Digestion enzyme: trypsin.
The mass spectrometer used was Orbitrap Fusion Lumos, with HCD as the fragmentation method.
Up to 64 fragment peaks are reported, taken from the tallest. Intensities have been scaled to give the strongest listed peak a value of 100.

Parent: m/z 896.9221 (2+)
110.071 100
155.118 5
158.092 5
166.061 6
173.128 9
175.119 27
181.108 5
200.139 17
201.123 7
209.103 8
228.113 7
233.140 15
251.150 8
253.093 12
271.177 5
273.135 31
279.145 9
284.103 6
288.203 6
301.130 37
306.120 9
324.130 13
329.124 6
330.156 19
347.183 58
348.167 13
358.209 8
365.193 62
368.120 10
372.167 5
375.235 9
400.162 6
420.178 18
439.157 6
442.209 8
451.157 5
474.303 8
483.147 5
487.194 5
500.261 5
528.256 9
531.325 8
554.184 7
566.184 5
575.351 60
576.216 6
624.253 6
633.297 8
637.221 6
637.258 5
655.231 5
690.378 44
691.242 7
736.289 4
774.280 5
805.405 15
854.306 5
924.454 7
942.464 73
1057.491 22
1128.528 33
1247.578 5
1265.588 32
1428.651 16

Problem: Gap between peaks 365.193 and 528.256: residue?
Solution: The gap is 163.063, which matches tyrosine (Y), residue mass 163.063.

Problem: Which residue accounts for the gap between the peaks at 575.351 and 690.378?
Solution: The residue matching the gap of 115.027 is aspartate (D), residue mass 115.027.

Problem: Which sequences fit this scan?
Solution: {"NIHYHADHDDTVSIR": 0.99}

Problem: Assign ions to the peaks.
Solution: 175.119 y1+ +R | 288.203 y2+ +I | 375.235 y3+ +S | 474.303 y4+ +V | 575.351 y5+ +T | 690.378 y6+ +D | 805.405 y7+ +D | 942.464 y8+ +H | 1057.491 y9+ +D | 1128.528 y10+ +A | 1265.588 y11+ +H | 633.297 y11++ | 1428.651 y12+ +Y | 365.193 b3+ +NIH | 528.256 b4+ +Y | 158.092 y1-NH3+ | 271.177 y2-NH3+ | 358.209 y3-NH3+ | 924.454 y8-H2O+ | 1247.578 y11-H2O+ | 347.183 b3-H2O+ | 348.167 b3-NH3+ | 200.139 a2+ | 500.261 a4+ | 173.128 int. TV-CO | 181.108 int. HA-CO | 201.123 int. TV | 209.103 int. HA | 251.150 int. IH | 253.093 int. DH | 273.135 int. HY-CO | 301.130 int. HY | 324.130 int. HAD | 368.120 int. DHD | 372.167 int. YHA | 439.157 int. ADHD | 483.147 int. DHDD | 487.194 int. YHAD | 110.071 imm(H)